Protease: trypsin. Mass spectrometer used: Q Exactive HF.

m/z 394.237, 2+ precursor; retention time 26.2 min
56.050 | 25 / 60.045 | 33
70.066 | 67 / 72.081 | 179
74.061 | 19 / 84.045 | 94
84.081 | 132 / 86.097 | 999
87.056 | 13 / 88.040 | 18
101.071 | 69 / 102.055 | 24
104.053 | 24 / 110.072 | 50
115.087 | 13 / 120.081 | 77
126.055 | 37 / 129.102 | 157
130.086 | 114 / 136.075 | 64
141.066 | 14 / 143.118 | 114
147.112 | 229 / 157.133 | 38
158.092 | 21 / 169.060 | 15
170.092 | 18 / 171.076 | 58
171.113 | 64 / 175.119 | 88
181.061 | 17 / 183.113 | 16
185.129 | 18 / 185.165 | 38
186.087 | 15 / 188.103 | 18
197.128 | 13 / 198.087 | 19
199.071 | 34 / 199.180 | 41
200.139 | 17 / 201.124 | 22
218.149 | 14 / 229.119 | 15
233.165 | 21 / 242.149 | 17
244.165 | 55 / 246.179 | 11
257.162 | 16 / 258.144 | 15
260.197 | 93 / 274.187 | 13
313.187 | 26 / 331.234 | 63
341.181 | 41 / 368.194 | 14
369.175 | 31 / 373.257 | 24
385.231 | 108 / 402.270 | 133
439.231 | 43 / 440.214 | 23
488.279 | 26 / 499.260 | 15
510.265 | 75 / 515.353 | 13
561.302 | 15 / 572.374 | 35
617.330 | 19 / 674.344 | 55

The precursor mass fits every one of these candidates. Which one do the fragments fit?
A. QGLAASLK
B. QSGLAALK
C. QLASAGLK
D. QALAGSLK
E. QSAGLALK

B
A count of matched b and y ions gives 3 for A, 6 for B, 4 for C, 3 for D and 4 for E.

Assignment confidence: 0.99
Explained peaks: y1 (147.112) | y2 (260.197) | y3 (331.234) | y4 (402.270) | y5 (515.353) | y6 (572.374) | y1-H2O (129.102) | y1-NH3 (130.086) | b2-H2O (198.087) | b2-NH3 (199.071) | b4-H2O (368.194) | b4-NH3 (369.175) | b5-H2O (439.231) | b5-NH3 (440.214) | b6-H2O (510.265) | a1 (101.071) | a2 (188.103) | parent-H2O^2 (385.231) | int GL-CO (143.118) | int LA-CO (157.133) | int GL (171.113) | int LA (185.129) | int GLA (242.149) | int SGL (258.144) | int GLAA (313.187) | immonium S (60.045) | immonium Q-NH3 (84.045) | immonium K-NH3 (84.081) | immonium L/I (86.097)